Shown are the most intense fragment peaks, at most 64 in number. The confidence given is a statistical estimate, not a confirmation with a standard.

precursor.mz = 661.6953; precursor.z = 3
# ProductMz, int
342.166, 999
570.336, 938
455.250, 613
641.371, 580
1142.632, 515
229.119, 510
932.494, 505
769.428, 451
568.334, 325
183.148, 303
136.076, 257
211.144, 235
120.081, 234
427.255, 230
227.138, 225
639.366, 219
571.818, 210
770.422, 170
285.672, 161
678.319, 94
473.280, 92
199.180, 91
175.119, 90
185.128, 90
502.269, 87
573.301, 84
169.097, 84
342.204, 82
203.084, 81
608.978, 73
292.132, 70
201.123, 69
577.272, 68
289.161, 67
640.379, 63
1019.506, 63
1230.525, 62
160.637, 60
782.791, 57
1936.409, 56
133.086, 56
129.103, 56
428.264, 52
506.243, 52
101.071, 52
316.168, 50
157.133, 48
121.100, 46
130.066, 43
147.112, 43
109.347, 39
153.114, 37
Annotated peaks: 101.071 immonium Q, 136.076 immonium Y, 157.133 LA-CO internal, 169.097 AP internal, 175.119 y1, 183.148 PL-CO internal, 185.128 LA internal, 201.123 LD-CO internal, 203.084 AM internal, 211.144 PL internal, 227.138 b2, 229.119 LD internal, 285.672 y5 2+, 289.161 y2, 316.168 LAM internal, 342.166 b3, 342.204 LDI internal, 427.255 a4, 455.250 b4, 473.280 y4, 502.269 PLYQ internal, 568.334 b5, 570.336 y5, 571.818 y10 2+, 573.301 PLYQA internal, 639.366 b6, 641.371 y6, 769.428 y7, 932.494 y8, 1142.632 y10
Assignment: (+42.01)-ALDILAMAPLYQAPAINR
Estimated probability: 0.99
Chemical formula: C90H147N23O25S
Calculated monoisotopic mass: 1982.0659 Da
Mass error: -0.9 ppm
Intensity explained: 84%
Bond coverage: 13 of 17
From protein: Dynein regulatory complex protein 10 (IQCD, Q96DY2)
Protein positions: 2-19
Neutral mass: 1982.064 Da

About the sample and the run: The material is from Homo sapiens. Cleaved with trypsin. Spectra were acquired by HCD fragmentation.